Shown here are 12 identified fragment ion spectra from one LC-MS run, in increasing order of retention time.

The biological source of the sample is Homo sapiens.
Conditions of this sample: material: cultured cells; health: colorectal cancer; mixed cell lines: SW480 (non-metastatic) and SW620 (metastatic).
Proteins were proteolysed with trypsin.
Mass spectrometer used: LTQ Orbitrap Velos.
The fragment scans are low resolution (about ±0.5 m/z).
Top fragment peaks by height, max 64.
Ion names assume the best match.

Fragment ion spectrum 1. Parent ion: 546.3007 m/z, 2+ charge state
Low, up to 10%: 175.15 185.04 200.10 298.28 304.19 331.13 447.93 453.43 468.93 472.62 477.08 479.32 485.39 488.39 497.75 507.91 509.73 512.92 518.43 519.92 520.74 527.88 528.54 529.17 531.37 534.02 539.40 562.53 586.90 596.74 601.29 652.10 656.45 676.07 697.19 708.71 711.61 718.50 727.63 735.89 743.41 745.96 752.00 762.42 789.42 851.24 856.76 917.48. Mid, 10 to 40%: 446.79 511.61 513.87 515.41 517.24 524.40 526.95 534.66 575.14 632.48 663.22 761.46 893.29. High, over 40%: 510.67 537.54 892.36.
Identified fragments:
175.15 y1 +R
517.24 y4 +TLK
632.48 y5 +D
761.46 y6 +E
892.36 y7 +M
446.79 y7++
510.67 y8++ +K
200.10 b2 +AK
331.13 b3 +M
575.14 b5 +ED
789.42 b7 +TL
917.48 b8 +K
743.41 y6-H2O
537.54 precursor-H2O++
518.43 y4 iso1
762.42 y6 iso1
893.29 y7 iso1
Best candidate: AKMEDTLKR, almost certain
Taxon: Homo sapiens

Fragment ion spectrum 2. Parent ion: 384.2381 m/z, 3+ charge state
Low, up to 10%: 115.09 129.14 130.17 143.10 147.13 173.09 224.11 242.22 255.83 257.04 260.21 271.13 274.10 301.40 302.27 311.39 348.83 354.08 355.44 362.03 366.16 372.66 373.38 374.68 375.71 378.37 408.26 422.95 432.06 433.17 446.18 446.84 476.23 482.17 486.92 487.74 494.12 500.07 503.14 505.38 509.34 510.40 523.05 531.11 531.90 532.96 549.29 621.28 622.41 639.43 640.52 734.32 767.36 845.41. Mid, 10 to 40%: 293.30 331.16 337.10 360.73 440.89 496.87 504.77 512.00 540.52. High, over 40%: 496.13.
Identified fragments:
373.38 y3 +LLK
510.40 y4 +H
639.43 y5 +E
440.89 y7++ +IK
504.77 y8++ +Q
337.10 y8+++
540.52 y9++ +A
360.73 y9+++
143.10 b2 +AA
271.13 b3 +Q
129.14 y1-H2O
496.13 y8-H2O++
331.16 y8-H2O+++
115.09 a2
640.52 y5 iso1
Best candidate: AAQIKEHLLK, almost certain
Taxon: Homo sapiens

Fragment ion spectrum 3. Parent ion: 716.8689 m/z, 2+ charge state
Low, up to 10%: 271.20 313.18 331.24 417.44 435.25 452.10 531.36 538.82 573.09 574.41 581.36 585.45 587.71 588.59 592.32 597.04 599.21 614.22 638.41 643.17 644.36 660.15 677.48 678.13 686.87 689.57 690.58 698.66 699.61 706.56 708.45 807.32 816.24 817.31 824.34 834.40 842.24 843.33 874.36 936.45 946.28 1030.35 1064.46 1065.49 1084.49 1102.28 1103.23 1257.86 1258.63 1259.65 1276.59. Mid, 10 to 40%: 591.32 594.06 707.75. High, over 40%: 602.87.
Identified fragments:
331.24 y2 +RR
591.32 y4 +ME
834.40 y6 +QD
602.87 y9++ +KLE
1258.63 b10
816.24 y6-H2O
594.06 y9-H2O++
707.75 precursor-H2O++
592.32 y4 iso1
1259.65 b10 iso1
Best candidate: IDKLEQDMERR, almost certain
Taxon: Homo sapiens

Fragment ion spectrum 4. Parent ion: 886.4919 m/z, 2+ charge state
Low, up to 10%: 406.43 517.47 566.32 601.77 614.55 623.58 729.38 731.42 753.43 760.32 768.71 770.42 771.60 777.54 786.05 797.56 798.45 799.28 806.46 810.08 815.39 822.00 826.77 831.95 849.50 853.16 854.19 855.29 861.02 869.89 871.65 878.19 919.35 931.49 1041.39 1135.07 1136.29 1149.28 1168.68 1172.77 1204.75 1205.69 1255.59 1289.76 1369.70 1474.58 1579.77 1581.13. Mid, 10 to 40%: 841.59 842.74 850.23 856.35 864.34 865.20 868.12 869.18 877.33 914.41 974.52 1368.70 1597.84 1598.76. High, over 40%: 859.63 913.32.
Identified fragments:
517.47 y4
731.42 y6 +TL
859.63 y7 +Q
974.52 y8 +D
1204.75 y10 +TE
786.05 y13++ +PLR
798.45 b7
913.32 b8 +D
1041.39 b9 +Q
1255.59 b11 +TL
1368.70 b12 +I
1597.84 b14 +TK
841.59 y7-H2O
1579.77 b14-H2O
770.42 a7
877.33 precursor-H2O++
842.74 y7-H2O iso1
914.41 b8 iso1
1369.70 b12 iso1
1598.76 b14 iso1
Best candidate: SNPLRTEDQTLITKR, almost certain
Taxon: Homo sapiens

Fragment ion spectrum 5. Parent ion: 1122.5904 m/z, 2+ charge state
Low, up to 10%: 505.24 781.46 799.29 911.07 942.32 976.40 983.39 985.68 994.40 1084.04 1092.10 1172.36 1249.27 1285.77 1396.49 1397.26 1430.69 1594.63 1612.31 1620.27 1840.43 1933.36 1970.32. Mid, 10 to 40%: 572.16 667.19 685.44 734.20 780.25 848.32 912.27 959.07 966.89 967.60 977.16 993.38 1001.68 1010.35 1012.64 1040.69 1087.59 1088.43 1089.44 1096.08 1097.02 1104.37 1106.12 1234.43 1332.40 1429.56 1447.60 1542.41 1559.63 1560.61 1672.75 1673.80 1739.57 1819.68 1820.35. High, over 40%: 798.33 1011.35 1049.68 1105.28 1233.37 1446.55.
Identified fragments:
505.24 y4
734.20 y6 +TQ
848.32 y7 +N
977.16 y8 +E
1105.28 y9 +Q
1233.37 y10 +K
1332.40 y11 +V
1446.55 y12 +N
1559.63 y13 +I
1672.75 y14 +L
1819.68 y15 +F
966.89 y16++ +I
1010.35 y17++ +S
572.16 b5
685.44 b6 +L
798.33 b7 +I
912.27 b8 +N
1011.35 b9 +V
1396.49 b12 +KQE
1739.57 b15 +NTQ
1049.68 b18++ +TEQ
1429.56 y12-NH3
667.19 b6-H2O
993.38 b9-H2O
1594.63 b14-NH3
983.39 a9
780.25 b7-H2O or y13++
799.29 b7 iso1
1106.12 y9 iso1
1234.43 y10 iso1
1430.69 y12-NH3 iso1
1447.60 y12 iso1
1560.61 y13 iso1
1673.80 y14 iso1
Best candidate: SHSIFLINVKQENTQTEQK, almost certain
Taxon: Homo sapiens

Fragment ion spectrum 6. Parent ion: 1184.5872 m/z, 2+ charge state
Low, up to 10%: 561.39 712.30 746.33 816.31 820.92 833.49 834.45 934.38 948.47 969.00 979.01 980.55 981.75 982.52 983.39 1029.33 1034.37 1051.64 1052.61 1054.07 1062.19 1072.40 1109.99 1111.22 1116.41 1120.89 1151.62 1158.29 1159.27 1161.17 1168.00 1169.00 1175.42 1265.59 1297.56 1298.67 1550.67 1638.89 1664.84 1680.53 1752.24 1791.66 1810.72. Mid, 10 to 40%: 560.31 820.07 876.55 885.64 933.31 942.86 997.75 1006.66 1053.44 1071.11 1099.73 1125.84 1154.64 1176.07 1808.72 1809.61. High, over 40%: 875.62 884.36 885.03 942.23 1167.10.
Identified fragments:
560.31 y5
746.33 y7 +GE
833.49 y8 +S
980.55 y9 +F
1051.64 y10 +A
1297.56 y12 +FV
1638.89 y16
820.07 y16++
884.36 y17++ +E
942.23 y18++ +D
1006.66 y19++ +E
1071.11 y20++ +E
1120.89 y21++ +V
1808.72 b17
816.31 y8-NH3
1034.37 y10-NH3
1550.67 y15-NH3
875.62 y17-H2O++
1062.19 y20-H2O++
712.30 b6-H2O
1053.44 b10-H2O
1791.66 b17-NH3
1175.42 precursor-H2O++
561.39 y5 iso1
1809.61 b17 iso1
Best candidate: KVEEDEAGGRFVAFSGEGQSLR, almost certain
Taxon: Homo sapiens

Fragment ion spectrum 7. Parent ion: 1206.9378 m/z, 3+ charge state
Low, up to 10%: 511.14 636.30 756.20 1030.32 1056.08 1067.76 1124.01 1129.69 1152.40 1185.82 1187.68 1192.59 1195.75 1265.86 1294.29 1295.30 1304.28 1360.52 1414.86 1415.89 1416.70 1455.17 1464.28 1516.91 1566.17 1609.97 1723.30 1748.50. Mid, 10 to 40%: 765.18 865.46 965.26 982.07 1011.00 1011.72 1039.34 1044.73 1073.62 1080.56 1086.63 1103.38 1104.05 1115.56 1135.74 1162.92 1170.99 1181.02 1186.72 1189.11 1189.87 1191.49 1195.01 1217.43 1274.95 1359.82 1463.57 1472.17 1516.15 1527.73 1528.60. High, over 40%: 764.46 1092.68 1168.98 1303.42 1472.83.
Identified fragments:
1115.56 y10
636.30 y11++ +R
1527.73 y13 +KQ
764.46 y13++
865.46 y15++ +SD
1039.34 y18++ +FSI
1103.38 y19++ +E
1217.43 y21++ +KV
1274.95 y22++ +D
1303.42 y23++ +G
1359.82 y24++ +I
1472.17 y26++ +PQ
982.07 y26+++
1516.15 y27++ +S
1011.00 y27+++
1566.17 y28++ +T
1044.73 y28+++
1609.97 y29++ +S
1073.62 y29+++
1092.68 y30+++ +G
1135.74 y31+++ +E
1168.98 y32+++ +V
1186.72 b12
1723.30 b32++
1265.86 y22-H2O++
1294.29 y23-H2O++
1414.86 y25-H2O++
1187.68 b12 iso1
1528.60 y13 iso1
Best candidate: DVEGSTSPQIGDKVEFSISDKQRPGQQVATC(+57.02)VR, almost certain
Taxon: Homo sapiens

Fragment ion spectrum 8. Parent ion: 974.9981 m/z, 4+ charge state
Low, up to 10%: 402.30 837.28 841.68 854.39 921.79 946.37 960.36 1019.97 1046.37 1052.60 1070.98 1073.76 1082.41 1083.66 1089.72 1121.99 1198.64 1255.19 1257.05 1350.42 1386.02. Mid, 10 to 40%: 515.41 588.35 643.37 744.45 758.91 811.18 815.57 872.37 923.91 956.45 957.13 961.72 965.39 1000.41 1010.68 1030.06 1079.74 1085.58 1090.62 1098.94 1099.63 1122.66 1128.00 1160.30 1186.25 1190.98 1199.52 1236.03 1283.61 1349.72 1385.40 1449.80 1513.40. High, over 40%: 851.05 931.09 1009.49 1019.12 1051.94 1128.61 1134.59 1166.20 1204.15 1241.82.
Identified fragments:
402.30 y3 +NLR
515.41 y4 +L
643.37 y5 +Q
744.45 y6 +T
872.37 y7 +Q
1000.41 y8 +Q
1128.61 y9 +Q
1199.52 y10 +A
1019.12 y18++
1098.94 y19++ +C(+57.02)
1134.59 y20++ +A
1190.98 y21++ +L
1257.05 y34+++
758.91 b14++
815.57 b15++ +L
851.05 b16++ +A
931.09 b17++ +C(+57.02)
1030.06 b19++ +PT
1349.72 b25++
1385.40 b26++ +A
923.91 b26+++
1513.40 b28++ +QQ
1009.49 b28+++
1051.94 b29+++ +Q
1085.58 b30+++ +T
1166.20 b32+++ +QL
1204.15 b33+++ +N
1241.82 b34+++ +L
854.39 y7-H2O
961.72 y17-H2O++
1082.41 b10-H2O
1083.66 b10-NH3
1283.61 b12-NH3
Best candidate: KLQELSSKADEASELAC(+57.02)PTPKEDGLAQQQTQLNLR, almost certain
Taxon: Homo sapiens

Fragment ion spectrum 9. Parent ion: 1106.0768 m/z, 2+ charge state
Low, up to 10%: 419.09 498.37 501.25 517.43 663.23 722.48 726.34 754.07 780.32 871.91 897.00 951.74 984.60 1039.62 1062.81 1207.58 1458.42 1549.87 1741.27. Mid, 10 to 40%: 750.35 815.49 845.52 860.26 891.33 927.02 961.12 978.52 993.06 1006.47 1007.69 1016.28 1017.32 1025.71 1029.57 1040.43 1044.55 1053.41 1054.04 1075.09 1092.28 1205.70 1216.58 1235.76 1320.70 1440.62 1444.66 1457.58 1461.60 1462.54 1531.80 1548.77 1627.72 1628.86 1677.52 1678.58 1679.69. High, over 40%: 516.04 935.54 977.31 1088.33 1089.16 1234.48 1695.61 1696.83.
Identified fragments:
419.09 y4
516.04 y5 +P
663.23 y6 +F
750.35 y7 +S
977.31 y9 +NI
1092.28 y10 +D
1205.70 y11 +L
1457.58 y13 +HD
1627.72 y15 +GI
935.54 y17++ +KN
993.06 y18++ +D
754.07 b7
891.33 b8 +H
1006.47 b9 +D
1234.48 b11 +LD
1461.60 b13 +NI
1548.77 b14 +S
1695.61 b15 +F
897.00 b16++ +P
961.12 b17++ +K
1053.41 b19++ +QG
1216.58 b11-H2O
1444.66 b13-NH3
1678.58 b15-NH3
726.34 a7
1458.42 y13 iso1
1462.54 b13 iso1
1549.87 b14 iso1
1628.86 y15 iso1
1679.69 b15-NH3 iso1
Best candidate: IIDKNGIHDLDNISFPKQGS, almost certain
Taxon: Homo sapiens

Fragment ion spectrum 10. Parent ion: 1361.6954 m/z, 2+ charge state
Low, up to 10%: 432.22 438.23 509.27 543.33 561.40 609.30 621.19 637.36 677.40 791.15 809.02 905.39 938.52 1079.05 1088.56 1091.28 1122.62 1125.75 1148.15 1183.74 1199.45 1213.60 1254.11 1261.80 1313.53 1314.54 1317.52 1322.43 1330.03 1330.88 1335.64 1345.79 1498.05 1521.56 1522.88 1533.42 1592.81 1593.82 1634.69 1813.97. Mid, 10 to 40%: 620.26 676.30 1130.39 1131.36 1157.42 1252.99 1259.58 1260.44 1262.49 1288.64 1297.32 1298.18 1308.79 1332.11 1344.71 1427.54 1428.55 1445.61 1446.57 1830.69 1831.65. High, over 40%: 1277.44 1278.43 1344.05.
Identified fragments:
432.22 y3 +KER
561.40 y4 +E
676.30 y5 +D
791.15 y6 +D
905.39 y7 +N
1130.39 y9 +PQ
1277.44 y10 +F
1521.56 y12 +ED
1634.69 y13 +L
1830.69 y15 +PV
1157.42 y20++
1213.60 y21++ +L
1262.49 y22++ +P
637.36 b6
1088.56 b11
1330.88 b13 +LE
1445.61 b14 +D
1592.81 b15 +F
1259.58 y10-H2O
1252.99 y22-H2O++
1288.64 y23-H2O++
620.26 b6-NH3
1183.74 b12-H2O
1313.53 b13-NH3
1427.54 b14-H2O
609.30 a6
621.19 b6-NH3 iso1
677.40 y5 iso1
1131.36 y9 iso1
1260.44 y10-H2O iso1
1278.43 y10 iso1
1314.54 b13-NH3 iso1
1428.55 b14-H2O iso1
1446.57 b14 iso1
1593.82 b15 iso1
1831.65 y15 iso1
Best candidate: KAPLNIPGTPVLEDFPQNDDEKER, almost certain
Taxon: Homo sapiens

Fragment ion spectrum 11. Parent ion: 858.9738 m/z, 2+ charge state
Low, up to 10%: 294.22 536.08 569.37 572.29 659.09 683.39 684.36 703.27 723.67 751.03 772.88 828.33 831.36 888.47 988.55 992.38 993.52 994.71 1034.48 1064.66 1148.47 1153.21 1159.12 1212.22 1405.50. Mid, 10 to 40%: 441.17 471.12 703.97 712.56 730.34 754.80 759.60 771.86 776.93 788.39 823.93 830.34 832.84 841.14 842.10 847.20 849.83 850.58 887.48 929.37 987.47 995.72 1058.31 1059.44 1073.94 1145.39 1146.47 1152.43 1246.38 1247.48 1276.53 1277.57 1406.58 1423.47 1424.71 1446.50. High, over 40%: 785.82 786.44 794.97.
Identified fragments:
294.22 y2 +FK
441.17 y3 +F
569.37 y4 +K
683.39 y5 +N
830.34 y6 +F
929.37 y7 +V
1058.31 y8 +E
1145.39 y9 +S
1246.38 y10 +T
1446.50 y12 +SI
723.67 y12++
759.60 y13++ +A
794.97 y14++ +A
471.12 b5
572.29 b6 +T
659.09 b7 +S
788.39 b8 +E
887.48 b9 +V
1034.48 b10 +F
1148.47 b11 +N
1276.53 b12 +K
1423.47 b13 +F
1405.50 b13-H2O
1406.58 b13-NH3
785.82 b14++ or y14-H2O++
849.83 precursor-H2O++
831.36 y6 iso1
888.47 b9 iso1
1059.44 y8 iso1
1146.47 y9 iso1
1247.48 y10 iso1
1277.57 b12 iso1
Best candidate: KAASITSEVFNKFFK, almost certain
Taxon: Homo sapiens

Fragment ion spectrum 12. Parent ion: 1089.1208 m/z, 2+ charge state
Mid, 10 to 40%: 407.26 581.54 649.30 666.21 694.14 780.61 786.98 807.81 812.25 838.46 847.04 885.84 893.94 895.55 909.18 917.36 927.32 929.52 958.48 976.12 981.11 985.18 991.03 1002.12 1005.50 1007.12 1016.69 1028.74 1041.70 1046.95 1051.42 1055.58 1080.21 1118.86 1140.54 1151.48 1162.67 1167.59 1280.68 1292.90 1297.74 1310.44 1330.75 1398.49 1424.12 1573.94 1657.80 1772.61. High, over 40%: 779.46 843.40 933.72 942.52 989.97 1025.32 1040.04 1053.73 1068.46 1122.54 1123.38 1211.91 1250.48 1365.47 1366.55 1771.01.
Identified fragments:
407.26 y3 +LFK
649.30 y5 +EI
812.25 y6 +Y
927.32 y7 +D
1055.58 y8 +K
1398.49 y11 +LTE
989.97 y16++
779.46 b7
1122.54 b10 +LTE
1250.48 b11 +K
1365.47 b12 +D
1657.80 b14 +YE
1771.01 b15 +I
885.84 b15++
942.52 b16++ +L
1167.59 y9-NH3
1080.21 precursor-H2O++
780.61 b7 iso1
1123.38 b10 iso1
Best candidate: VVPVRLDLTEKDYEILFK, almost certain
Taxon: Homo sapiens